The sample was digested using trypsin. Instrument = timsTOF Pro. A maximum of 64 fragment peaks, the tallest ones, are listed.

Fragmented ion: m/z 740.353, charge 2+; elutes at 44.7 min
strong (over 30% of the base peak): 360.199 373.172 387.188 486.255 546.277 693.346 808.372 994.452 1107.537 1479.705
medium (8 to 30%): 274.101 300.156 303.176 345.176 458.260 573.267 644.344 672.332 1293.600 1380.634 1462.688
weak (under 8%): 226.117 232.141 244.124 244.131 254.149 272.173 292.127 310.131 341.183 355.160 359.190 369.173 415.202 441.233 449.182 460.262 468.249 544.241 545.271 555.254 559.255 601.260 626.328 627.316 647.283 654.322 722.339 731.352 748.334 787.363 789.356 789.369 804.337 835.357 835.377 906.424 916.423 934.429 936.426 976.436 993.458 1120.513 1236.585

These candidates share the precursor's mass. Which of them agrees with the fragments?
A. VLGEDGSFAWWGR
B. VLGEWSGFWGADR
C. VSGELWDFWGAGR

C, i.e. VSGELWDFWGAGR. b and y ion matches: 2 for A, 3 for B and 18 for C.

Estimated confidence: high, 99%
Peaks accounted for:
226.117 b3-H2O
232.141 y2
244.131 b3
274.101 int(SGE)
300.156 int(GEL)
303.176 y3
345.176 a4
355.160 b4-H2O
360.199 y4
373.172 b4
387.188 int(SGEL)
449.182 int(WDF)
458.260 a5
468.249 b5-H2O
486.255 b5
544.241 int(ELWD)
545.271 y9-H2O++
546.277 y5
644.344 a6
654.322 b6-H2O
672.332 b6
693.346 y6
731.352 precursor-H2O++
787.363 b7
808.372 y7
916.423 b8-H2O
934.429 b8
976.436 y8-H2O
994.452 y8
1107.537 y9
1120.513 b9
1236.585 y10
1293.600 y11
1380.634 y12
1479.705 precursor